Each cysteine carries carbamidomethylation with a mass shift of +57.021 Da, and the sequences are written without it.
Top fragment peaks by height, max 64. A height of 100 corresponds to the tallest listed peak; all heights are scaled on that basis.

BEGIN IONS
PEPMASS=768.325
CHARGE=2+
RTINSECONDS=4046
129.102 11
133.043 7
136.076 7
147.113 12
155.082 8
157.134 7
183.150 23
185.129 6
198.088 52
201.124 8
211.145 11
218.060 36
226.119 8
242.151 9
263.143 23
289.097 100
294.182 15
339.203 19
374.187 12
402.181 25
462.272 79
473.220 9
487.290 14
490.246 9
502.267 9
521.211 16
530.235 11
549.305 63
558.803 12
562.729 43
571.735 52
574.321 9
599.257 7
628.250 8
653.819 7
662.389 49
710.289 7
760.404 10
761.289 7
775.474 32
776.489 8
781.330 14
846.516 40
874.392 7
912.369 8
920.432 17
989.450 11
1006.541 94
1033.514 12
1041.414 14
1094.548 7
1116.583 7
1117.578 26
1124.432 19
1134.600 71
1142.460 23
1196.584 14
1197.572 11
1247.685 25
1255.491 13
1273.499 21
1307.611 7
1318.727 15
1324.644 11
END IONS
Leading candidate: PSQMEHAMETMML, probability 99%
Calculated mass: 1534.6288 Da
Share of listed intensity explained: 18%
Bonds covered: 6 of 12
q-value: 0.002
From protein: Protein S100-A10 (S100a10, P08207)
Species: Mus musculus
Measured neutral mass: 1534.635 Da
Peptide ends: one end was not made by the enzyme
Residues the ladder does not order: P1-H6, M12-L13
Fragment annotation: 263.143 [y2], 521.211 [b9^2], 562.729 [b10-H2O^2], 571.735 [b10^2], 628.250 [b11-H2O^2], 710.289 [b6], 781.330 [b7], 912.369 [b8], 1041.414 [b9], 1142.460 [b10], 1255.491 [b11-H2O], 1273.499 [b11]

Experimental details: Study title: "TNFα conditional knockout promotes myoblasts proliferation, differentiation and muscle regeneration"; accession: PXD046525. The specimen is from Mus musculus. Recorded for this sample: material: primary myoblasts; genotype: floxed control (Tnf flox); time: 2 days differentiation; extract: nuclear protein fraction. Enzyme used for proteolysis: trypsin. Precursors were fragmented using HCD; instrument: Orbitrap Exploris 480.